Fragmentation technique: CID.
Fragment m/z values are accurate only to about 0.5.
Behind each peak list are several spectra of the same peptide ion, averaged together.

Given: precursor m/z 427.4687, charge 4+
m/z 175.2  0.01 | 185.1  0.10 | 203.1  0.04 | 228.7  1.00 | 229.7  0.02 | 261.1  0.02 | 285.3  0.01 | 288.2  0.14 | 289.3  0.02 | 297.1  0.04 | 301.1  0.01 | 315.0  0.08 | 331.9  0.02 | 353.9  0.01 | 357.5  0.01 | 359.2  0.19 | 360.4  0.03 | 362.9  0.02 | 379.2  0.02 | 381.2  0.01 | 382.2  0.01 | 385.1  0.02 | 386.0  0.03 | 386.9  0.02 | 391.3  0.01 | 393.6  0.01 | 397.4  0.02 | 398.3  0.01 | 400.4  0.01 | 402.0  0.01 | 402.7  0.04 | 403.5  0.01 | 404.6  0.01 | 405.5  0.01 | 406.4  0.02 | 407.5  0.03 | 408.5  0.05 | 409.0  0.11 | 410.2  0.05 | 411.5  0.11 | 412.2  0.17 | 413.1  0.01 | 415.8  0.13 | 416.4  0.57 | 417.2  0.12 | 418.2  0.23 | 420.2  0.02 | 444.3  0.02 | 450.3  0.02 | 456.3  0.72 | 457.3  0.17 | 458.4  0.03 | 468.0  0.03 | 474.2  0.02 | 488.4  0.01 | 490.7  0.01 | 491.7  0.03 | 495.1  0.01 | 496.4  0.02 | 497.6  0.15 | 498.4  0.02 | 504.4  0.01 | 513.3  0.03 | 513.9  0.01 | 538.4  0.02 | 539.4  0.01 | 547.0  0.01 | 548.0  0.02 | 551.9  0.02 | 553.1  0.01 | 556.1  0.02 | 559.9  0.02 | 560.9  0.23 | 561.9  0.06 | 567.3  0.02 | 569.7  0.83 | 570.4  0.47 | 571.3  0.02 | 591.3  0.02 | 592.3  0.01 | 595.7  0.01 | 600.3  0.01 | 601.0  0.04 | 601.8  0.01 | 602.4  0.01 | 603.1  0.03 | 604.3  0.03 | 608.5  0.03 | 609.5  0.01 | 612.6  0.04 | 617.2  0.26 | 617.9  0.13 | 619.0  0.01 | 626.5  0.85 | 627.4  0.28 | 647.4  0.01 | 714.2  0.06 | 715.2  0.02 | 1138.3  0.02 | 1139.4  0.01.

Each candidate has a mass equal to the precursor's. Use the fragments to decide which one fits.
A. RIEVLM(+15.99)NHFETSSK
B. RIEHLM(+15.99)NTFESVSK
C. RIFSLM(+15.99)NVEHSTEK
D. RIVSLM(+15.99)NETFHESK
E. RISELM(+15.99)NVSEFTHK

The answer is D, RIVSLM(+15.99)NETFHESK.

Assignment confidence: strong
Peak identities:
1138.3 → y9
569.7 → y9++
626.5 → y10++
418.2 → y10+++
185.1 → b3++
456.3 → b4
228.7 → b4++
359.2 → b6++
415.8 → b7++
560.9 → y9-H2O++
617.2 → y10-H2O++
412.2 → y10-H2O+++ or y10-NH3+++
457.3 → b4 isotope
1139.4 → y9 isotope